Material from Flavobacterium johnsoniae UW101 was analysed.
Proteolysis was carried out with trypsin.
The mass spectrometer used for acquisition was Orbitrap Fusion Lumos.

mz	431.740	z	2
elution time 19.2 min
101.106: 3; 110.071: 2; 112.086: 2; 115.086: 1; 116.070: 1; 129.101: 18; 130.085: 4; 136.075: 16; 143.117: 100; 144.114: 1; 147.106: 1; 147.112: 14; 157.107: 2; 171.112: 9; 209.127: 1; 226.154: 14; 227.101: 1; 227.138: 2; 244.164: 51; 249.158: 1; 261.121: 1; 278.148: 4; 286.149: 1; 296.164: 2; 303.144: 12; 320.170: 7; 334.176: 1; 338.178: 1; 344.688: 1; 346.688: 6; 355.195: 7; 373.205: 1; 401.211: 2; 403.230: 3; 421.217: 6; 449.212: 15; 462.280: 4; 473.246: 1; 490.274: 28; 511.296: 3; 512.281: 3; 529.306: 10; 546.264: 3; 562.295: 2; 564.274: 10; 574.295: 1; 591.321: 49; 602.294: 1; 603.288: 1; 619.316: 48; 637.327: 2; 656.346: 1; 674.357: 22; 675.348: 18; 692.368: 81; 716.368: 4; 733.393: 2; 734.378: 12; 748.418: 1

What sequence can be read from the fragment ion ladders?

A precursor at m/z 431.740 with charge 2+ means a neutral mass of 861.465 Da.

The y-ion series, read from the C-terminus, with a start of 19.018 (water plus a proton):
y1 147.112: +128.094 = K
y2 244.164: +97.052 = P
y3 373.205: +129.041 = E
y4 529.306: +156.101 = R
y5 692.368: +163.062 = Y
Subtracting the last y ion from MH+: 170.10 = maybe A + V, or G + L/I; order not shown

b-ion ladder, read starting at the N-terminus, from a single proton (1.007):
b2 171.112: +170.105 = maybe A + V, or G + L/I; order not shown
b3 334.176: +163.064 = Y
b4 490.274: +156.098 = R
b5 619.316: +129.042 = E
b6 716.368: +97.052 = P
Beyond the last b ion, up to the whole peptide (MH+, less water): 128.09 = K

These singly charged ions give only part of the sequence: (170.105 Da)YREPK.

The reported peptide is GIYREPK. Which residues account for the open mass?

170.105 Da is GI, whose residues add up to 170.106.
Peptide mass: 861.471 Da (calculated).

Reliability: 0.99
Fragment annotation:
* 101.106 = K immonium
* 112.086 = R-NH3 immonium
* 129.101 = y1-H2O
* 130.085 = y1-NH3
* 136.075 = Y immonium
* 143.117 = a2
* 147.112 = y1
* 171.112 = b2
* 226.154 = y2-H2O
* 227.101 = internal EP
* 227.138 = y2-NH3
* 244.164 = y2
* 286.149 = internal RE
* 320.170 = internal YR
* 334.176 = b3
* 338.178 = y5-NH3++
* 346.688 = y5++
* 355.195 = y3-H2O
* 373.205 = y3
* 403.230 = y6++
* 449.212 = internal YRE
* 462.280 = a4
* 473.246 = b4-NH3
* 490.274 = b4
* 511.296 = y4-H2O
* 512.281 = y4-NH3
* 529.306 = y4
* 546.264 = internal YREP
* 562.295 = internal IYRE
* 591.321 = a5
* 602.294 = b5-NH3
* 619.316 = b5
* 674.357 = y5-H2O
* 675.348 = y5-NH3
* 692.368 = y5
* 716.368 = b6